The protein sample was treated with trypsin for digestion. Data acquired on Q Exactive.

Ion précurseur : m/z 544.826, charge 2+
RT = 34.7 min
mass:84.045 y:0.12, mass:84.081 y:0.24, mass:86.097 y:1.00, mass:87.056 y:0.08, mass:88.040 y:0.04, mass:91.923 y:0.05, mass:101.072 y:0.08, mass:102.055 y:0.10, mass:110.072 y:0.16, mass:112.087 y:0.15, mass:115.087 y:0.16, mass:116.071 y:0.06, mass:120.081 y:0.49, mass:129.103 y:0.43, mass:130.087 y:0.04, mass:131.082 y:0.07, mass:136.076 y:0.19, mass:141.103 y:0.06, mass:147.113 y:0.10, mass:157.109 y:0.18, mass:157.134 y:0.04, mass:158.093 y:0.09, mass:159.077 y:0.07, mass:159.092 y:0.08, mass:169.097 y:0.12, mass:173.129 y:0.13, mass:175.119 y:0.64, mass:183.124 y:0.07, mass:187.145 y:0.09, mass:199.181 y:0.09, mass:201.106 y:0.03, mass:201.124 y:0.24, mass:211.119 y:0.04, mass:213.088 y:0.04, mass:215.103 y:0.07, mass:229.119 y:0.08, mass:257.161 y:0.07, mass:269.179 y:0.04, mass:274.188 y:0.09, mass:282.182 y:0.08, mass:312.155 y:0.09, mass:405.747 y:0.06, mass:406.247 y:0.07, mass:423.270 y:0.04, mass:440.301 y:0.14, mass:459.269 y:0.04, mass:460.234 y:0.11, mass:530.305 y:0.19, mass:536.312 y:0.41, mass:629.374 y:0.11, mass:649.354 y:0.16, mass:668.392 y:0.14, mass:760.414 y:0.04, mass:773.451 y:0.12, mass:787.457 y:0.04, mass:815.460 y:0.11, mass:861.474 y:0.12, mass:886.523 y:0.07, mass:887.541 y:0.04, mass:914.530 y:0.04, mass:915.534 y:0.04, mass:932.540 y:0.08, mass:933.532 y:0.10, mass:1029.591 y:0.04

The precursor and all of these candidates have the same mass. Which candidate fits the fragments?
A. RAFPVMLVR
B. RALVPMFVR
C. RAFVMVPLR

Candidate B. Totals of matched b and y ions: 5 for A, 9 for B and 3 for C.

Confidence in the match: 0.99
Peak assignments:
- 86.097: L/I immonium
- 112.087: R-NH3 immonium
- 120.081: F immonium
- 157.109: y1-H2O+
- 158.093: y1-NH3+
- 175.119: y1+
- 211.119: b2-NH3+
- 257.161: y2-NH3+
- 269.179: b5++
- 274.188: y2+
- 423.270: b4-NH3+
- 440.301: b4+
- 536.312: prec-NH3++
- 649.354: y5+
- 668.392: b6+
- 815.460: b7+
- 914.530: b8+
- 915.534: b8+ isotope
- 932.540: y8+